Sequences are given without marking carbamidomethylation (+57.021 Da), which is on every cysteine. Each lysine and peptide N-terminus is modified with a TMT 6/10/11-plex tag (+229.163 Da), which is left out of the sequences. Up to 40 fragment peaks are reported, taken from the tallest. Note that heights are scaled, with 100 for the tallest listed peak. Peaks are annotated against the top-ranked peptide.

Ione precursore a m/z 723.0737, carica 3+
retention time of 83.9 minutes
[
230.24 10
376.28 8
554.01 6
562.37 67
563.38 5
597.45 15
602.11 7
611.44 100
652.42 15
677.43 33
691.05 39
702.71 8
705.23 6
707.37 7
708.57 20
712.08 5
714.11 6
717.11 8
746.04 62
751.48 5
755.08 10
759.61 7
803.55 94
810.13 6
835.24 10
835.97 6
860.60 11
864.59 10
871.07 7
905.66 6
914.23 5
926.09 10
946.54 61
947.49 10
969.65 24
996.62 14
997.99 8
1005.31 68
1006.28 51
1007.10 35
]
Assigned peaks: 376.28 -> y1 +K | 562.37 -> y2 +W | 677.43 -> y3 +D | 946.54 -> y6 +PGD | 652.42 -> y7 2+ +K | 759.61 -> y9 2+ +TI | 810.13 -> y10 2+ +T | 860.60 -> y11 2+ +T | 926.09 -> y12 2+ +M | 751.48 -> b5 | 864.59 -> b6 +I | 611.44 -> b7 2+ +K | 746.04 -> b10 2+ +PGD | 803.55 -> b11 2+ +D | 717.11 -> precursor-H2O 3+ | 563.38 -> y2 13C | 947.49 -> y6 13C
Likeliest peptide: SMTTTIKPGDDWK - 99%
Modified residues: only the fixed ones; Chemical formula: C88[13C]12H162N19[15N]3O28S; Precursor mass error: +1.4 ppm; Intensity explained: 58%; Cleavages seen: 10 of 12; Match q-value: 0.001; From protein: Probable ATP-dependent RNA helicase DDX6 (DDX6, P26196); Protein positions: 61-73; Measured neutral mass: 2166.199 Da; Order not shown by the fragments: P8-D10

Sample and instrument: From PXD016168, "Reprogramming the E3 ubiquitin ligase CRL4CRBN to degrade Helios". The material is from Homo sapiens. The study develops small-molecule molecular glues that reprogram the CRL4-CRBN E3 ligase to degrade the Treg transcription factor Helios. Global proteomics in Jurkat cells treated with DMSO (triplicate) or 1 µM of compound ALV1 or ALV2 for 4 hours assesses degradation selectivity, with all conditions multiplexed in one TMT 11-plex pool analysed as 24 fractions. Recorded for this sample: run type: fraction series; strain: Jurkat; material: cells; health: T-cell acute lymphoblastic leukemia cell line; time: 4 hours; tmt channels: vehicle (DMSO) x3, ALV1 1 µM, ALV2 1 µM; fraction: 11. The enzyme used for digestion was trypsin. Run on Orbitrap Fusion Lumos, fragmented with CID. Fragment m/z values are accurate only to about 0.5.